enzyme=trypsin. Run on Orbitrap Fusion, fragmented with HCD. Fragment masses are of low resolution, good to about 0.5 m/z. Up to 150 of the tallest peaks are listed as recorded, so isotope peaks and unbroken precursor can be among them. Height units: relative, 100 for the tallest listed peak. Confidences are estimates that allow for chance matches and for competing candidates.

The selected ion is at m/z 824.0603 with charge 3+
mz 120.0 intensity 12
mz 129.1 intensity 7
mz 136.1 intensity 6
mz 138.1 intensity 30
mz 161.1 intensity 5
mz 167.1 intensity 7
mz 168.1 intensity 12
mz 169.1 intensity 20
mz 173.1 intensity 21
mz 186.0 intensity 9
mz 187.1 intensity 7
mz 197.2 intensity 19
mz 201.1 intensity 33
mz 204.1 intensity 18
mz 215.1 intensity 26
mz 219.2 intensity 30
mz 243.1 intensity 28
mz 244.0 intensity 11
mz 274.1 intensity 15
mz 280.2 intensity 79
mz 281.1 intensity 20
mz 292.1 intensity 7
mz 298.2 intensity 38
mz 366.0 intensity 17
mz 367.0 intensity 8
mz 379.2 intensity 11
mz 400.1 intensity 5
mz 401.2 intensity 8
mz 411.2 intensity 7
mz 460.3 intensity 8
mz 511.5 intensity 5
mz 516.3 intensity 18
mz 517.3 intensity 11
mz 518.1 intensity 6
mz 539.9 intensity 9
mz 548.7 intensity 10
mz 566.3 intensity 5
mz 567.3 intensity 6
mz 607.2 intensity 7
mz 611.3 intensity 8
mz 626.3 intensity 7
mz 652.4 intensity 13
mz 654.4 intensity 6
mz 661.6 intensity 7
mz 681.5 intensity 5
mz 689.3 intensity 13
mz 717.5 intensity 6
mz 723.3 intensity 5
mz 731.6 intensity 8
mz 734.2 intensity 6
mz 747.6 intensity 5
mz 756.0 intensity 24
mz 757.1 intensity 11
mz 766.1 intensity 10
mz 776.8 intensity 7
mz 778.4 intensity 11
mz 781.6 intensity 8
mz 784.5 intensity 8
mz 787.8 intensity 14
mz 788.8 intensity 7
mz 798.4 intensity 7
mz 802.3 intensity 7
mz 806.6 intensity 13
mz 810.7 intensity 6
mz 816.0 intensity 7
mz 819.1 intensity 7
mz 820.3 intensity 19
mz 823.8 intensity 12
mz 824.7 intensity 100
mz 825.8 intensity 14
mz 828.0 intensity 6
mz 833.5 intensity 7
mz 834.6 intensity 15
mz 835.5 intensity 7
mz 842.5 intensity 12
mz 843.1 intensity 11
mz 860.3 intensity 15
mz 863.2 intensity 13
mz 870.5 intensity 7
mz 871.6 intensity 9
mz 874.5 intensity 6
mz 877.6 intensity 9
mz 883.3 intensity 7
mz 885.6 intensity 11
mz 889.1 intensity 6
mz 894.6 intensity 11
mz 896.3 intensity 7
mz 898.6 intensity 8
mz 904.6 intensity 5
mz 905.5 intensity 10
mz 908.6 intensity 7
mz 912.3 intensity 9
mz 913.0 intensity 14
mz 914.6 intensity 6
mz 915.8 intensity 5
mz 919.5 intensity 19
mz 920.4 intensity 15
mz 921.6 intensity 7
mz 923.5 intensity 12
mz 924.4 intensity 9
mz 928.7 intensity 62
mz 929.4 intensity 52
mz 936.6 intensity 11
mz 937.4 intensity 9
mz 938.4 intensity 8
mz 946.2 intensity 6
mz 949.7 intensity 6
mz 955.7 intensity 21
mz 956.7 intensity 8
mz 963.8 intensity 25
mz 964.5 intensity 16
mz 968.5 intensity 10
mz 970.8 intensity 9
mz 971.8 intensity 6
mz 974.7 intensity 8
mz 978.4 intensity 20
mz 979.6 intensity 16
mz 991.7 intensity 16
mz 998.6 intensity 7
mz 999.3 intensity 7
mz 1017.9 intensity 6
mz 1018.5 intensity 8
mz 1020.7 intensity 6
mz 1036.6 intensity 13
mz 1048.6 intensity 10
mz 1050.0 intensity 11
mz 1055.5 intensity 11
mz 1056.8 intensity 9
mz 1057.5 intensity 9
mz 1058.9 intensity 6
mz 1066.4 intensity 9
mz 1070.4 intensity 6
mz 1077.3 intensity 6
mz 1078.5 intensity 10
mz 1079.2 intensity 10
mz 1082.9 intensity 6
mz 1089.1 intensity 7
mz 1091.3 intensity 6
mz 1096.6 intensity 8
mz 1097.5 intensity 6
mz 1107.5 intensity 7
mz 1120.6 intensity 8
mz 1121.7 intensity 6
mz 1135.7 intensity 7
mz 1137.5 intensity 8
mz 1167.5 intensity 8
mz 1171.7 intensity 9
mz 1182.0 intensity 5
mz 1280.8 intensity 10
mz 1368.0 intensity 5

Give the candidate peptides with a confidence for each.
{"LESEETMVLEAHDAQGDVPVTVT": "very high"}

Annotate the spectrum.
120.0 (y1+) | 219.2 (y2+) | 516.3 (y5+) | 243.1 (b2+) | 689.3 (b6+) | 820.3 (b7+) | 919.5 (b8+) | 778.4 (b14++) | 842.5 (b15++) | 928.7 (b17++) | 201.1 (y2-H2O+) | 802.3 (b7-H2O+) | 215.1 (a2+) | 920.4 (b8+ 13C)